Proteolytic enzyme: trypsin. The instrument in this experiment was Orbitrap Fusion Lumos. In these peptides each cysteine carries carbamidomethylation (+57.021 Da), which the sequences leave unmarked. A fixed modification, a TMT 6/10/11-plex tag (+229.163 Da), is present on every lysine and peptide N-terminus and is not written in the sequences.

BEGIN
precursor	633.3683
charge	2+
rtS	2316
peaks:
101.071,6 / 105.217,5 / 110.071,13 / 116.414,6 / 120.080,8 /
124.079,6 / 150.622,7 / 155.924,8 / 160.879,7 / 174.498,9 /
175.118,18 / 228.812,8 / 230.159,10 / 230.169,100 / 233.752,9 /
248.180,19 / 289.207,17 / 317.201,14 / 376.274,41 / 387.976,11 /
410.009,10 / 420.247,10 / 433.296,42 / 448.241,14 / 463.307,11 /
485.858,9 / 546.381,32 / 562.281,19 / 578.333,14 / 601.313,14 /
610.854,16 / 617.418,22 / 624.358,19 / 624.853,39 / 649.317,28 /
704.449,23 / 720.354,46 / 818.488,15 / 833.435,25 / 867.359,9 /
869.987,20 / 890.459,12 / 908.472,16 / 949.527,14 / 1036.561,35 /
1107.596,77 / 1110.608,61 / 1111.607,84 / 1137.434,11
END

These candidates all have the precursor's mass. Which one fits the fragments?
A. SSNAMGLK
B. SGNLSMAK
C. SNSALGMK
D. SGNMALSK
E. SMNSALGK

SMNSALGK, labeled E. The counts of b and y ions that match are 6 for A, 4 for B, 4 for C, 5 for D and 14 for E.

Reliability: 99%
Interpreted peaks:
- 230.169: intact tag
- 289.207: a(1)+
- 317.201: b(1)+
- 376.274: y(1)+
- 420.247: a(2)+
- 433.296: y(2)+
- 448.241: b(2)+
- 546.381: y(3)+
- 562.281: b(3)+
- 617.418: y(4)+
- 624.358: p-H2O++
- 624.853: p-NH3++
- 649.317: b(4)+
- 704.449: y(5)+
- 720.354: b(5)+
- 818.488: y(6)+
- 833.435: b(6)+
- 890.459: b(7)+
- 949.527: y(7)+